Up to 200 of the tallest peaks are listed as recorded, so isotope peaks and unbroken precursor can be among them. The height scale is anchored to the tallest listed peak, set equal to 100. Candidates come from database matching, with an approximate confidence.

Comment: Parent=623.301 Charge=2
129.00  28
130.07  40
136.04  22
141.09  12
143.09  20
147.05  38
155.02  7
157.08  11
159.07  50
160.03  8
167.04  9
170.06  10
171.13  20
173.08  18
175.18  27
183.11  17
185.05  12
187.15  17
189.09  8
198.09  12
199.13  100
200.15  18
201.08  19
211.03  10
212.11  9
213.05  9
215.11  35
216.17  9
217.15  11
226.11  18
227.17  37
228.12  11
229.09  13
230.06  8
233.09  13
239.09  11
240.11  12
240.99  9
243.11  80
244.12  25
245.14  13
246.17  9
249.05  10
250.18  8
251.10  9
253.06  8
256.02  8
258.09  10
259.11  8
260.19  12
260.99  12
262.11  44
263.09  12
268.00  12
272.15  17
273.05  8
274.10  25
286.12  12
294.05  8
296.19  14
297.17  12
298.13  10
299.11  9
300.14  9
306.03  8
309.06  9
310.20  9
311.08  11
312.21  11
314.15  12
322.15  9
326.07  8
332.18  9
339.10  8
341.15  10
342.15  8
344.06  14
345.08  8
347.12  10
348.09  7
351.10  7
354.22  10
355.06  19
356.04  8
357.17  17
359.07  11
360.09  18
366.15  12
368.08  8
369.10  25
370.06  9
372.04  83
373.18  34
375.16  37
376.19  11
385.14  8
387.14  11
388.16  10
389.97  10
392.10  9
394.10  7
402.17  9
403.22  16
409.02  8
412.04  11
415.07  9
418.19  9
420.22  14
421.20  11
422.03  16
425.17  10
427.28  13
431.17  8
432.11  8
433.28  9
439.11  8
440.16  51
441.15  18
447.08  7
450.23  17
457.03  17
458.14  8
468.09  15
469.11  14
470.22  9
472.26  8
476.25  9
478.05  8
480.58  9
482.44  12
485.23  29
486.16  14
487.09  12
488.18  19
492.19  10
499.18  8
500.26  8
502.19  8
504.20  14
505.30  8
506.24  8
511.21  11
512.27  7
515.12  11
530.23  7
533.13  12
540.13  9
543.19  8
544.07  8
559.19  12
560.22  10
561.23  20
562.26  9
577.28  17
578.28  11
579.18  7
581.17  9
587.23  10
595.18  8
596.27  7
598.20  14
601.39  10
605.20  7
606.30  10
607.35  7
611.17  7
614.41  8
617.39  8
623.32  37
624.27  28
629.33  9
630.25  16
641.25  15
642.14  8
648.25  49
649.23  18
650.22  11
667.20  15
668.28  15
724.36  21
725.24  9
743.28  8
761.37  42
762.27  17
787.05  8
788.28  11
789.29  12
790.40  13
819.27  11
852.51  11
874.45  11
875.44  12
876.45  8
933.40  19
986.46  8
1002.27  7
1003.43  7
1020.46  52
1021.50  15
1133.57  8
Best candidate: LEQY(+79.97)M(+15.99)LKPK
Estimated probability: 99%
Theoretical neutral mass: 1244.5876 Da; Bond coverage: 6 of 8
What each peak is: 372.04 is y3; 243.11 is b2; 130.07 is y1-NH3; 147.05 is y1; 215.11 is a2; 485.23 is y4; 244.12 is y2; 226.11 is y2-H2O; 875.44 is y6; 354.22 is y3-H2O or b3-NH3; 876.45 is y6 isotope; 986.46 is y7-NH3; 1002.27 is b7

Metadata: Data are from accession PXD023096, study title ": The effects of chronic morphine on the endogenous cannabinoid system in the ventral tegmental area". The biological material was derived from Rattus norvegicus. Conditions of this sample: strain: Sprague Dawley; material: ventral tegmental area tissue; extract: RIPA lysate, SDS-PAGE in-gel trypsin digest. Data acquired on Orbitrap Fusion Lumos. Low-resolution MS/MS; allow 0.5 m/z on fragment masses.